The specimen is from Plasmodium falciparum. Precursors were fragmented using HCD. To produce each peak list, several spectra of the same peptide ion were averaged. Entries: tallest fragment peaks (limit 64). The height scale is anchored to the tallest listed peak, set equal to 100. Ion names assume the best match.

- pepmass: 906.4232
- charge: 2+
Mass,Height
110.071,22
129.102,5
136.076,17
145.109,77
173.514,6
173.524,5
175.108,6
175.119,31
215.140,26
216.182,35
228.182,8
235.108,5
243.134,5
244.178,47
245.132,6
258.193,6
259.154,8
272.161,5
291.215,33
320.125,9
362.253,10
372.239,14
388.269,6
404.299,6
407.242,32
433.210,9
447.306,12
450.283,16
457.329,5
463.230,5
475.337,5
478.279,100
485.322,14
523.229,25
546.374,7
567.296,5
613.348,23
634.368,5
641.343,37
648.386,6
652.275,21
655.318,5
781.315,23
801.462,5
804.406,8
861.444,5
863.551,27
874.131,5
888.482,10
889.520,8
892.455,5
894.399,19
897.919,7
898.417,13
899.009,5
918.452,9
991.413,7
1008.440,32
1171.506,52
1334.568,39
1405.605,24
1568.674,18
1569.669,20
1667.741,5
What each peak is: 136.076 imm. Y; 145.109 intact tag; 175.119 y1; 215.140 internal LE-CO; 216.182 a1; 235.108 internal YA; 243.134 internal LE; 244.178 b1; 407.242 b2; 450.283 a3; 478.279 b3; 523.229 y4; 613.348 a4; 641.343 b4; 652.275 y5; 781.315 y6; 804.406 b5; 894.399 y7; 897.919 prec-NH3²⁺; 898.417 prec-NH3²⁺ 13C; 918.452 b6; 991.413 y8-NH3; 1008.440 y8; 1171.506 y9; 1334.568 y10; 1405.605 y11; 1568.674 y12; 1569.669 y12 13C
Top candidate: [+144.1021]-VYAYYNLEESC[+57.0215]TR, probability 0.99
Modifications: an iTRAQ 4-plex tag on the N-terminus and carbamidomethylation on C11; Backbone bonds with an ion: 10 of 12